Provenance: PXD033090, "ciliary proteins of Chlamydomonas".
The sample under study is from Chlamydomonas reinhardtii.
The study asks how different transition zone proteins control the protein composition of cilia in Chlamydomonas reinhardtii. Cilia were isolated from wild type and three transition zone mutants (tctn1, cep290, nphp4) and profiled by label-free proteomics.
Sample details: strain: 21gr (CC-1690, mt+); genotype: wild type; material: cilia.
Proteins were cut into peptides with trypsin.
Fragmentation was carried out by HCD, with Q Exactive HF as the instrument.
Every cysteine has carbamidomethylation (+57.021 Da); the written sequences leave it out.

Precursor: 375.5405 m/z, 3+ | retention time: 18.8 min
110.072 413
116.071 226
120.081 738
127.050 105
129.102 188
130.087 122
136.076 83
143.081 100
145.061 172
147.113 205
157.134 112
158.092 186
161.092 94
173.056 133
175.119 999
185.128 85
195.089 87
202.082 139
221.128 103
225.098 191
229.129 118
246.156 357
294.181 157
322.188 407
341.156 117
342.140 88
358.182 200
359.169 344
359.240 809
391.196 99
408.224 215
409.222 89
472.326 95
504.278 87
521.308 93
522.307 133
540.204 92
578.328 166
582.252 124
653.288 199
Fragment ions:
| m/z | ion |
|---|---|
| 175.119 | y1 |
| 246.156 | y2 |
| 359.240 | y3 |
| 472.326 | y4 |
| 582.252 | b5 |
| 653.288 | b6 |
| 158.092 | y1-NH3 |
| 229.129 | y2-NH3 |
| 110.072 | immonium H |
Possible identities:
1. LSHEDAILAR [99%]
Molecular formula: C48H81N15O16
Error: +1.0 ppm
Matched intensity: 39%
Backbone bonds with an ion: 5 of 9
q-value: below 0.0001
Taxon: Chlamydomonas reinhardtii
Neutral mass: 1123.600 Da
Order not shown by the fragments: L1-D5